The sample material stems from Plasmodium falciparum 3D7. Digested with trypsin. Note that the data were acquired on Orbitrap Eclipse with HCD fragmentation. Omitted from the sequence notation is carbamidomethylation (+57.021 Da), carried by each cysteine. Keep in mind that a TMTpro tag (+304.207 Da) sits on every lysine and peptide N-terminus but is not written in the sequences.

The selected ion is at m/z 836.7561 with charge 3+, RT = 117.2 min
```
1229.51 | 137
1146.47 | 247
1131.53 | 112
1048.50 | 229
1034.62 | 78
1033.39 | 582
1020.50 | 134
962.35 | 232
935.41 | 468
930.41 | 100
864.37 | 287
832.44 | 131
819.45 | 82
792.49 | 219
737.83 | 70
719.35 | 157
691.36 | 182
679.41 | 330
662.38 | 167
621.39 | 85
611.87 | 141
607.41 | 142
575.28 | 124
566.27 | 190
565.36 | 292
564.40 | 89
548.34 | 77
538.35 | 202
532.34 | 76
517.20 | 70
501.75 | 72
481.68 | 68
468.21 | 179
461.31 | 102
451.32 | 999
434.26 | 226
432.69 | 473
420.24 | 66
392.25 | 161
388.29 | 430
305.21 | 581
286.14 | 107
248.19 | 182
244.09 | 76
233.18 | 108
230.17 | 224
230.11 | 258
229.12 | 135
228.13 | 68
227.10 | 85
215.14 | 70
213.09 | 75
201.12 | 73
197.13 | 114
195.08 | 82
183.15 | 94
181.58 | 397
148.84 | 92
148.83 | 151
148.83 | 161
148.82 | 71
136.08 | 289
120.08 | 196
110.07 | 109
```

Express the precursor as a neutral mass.
2507.246 Da, the result of (m/z minus 1.00728) times 3.

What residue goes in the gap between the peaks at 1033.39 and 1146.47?
With a residue mass of 113.08, leucine or isoleucine (L/I) matches the gap of 113.08.

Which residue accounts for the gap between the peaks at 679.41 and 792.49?
The interval measures 113.08 and matches leucine or isoleucine (L/I), residue mass 113.08.

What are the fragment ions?
y1 (451.32), y2 (565.36), y3 (679.41), y4 (792.49), y6 (1034.62), b1 (434.26), b5 (962.35), b6 (1033.39), b7 (1146.47), y2-NH3 (548.34), y3-NH3 (662.38), b5-H3PO4 (864.37), b6-H3PO4 (935.41), b7-H3PO4 (1048.50), b8-H2O (1229.51), tag ion (305.21)

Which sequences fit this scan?
EMS(+79.97)DDAITQVELLNNK 0.99

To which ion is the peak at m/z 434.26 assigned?
The identity of the m/z 434.26 peak is b1: the first residue (E), charge 1+.

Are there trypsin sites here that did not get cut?
Missed sites: 0.

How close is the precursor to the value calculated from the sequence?
theoretical_mz=836.7565; error=-0.4 ppm.